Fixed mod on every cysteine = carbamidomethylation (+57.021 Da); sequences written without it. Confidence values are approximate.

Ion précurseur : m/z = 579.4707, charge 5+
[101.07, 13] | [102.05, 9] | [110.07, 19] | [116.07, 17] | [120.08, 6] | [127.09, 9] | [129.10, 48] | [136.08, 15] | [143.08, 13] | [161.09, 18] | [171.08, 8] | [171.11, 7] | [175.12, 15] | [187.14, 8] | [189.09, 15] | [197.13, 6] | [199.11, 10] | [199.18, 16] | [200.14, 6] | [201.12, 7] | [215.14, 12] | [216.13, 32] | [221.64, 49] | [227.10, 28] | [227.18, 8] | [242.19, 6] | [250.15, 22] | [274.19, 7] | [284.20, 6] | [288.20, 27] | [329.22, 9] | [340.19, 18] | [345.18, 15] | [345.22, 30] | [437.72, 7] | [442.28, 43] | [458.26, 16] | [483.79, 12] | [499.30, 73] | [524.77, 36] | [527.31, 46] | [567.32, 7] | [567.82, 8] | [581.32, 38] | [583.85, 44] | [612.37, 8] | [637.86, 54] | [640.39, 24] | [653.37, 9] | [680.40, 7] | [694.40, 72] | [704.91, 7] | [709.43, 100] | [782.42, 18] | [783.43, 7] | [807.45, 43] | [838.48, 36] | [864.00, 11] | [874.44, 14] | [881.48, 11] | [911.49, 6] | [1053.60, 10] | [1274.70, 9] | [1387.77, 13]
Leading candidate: STQVGDGHDMDHYAADAAAVVEHLDLR, 60%
Precursor neutral mass: 2892.317 Da
Identified fragments: 175.12 is y1; 288.20 is y2; 653.37 is y5; 782.42 is y6; 881.48 is y7; 189.09 is b2; 171.08 is b2-H2O; 161.09 is a2; 101.07 is immonium Q; 102.05 is immonium E; 110.07 is immonium H; 136.08 is immonium Y
Probable co-eluting peptide: LTLKNPDEHIILPEIISKEPLGPAVR (5+), giving 215.14 is b2; 274.19 is y2; 345.22 is y3; 442.28 is y4; 499.30 is y5; 709.43 is y7; 838.48 is y8; 911.49 is b8; 1053.60 is y10

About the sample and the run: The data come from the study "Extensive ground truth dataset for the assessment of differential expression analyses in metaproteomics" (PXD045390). Cleavage enzyme: trypsin. Data were collected with HCD fragmentation on Orbitrap Exploris 480.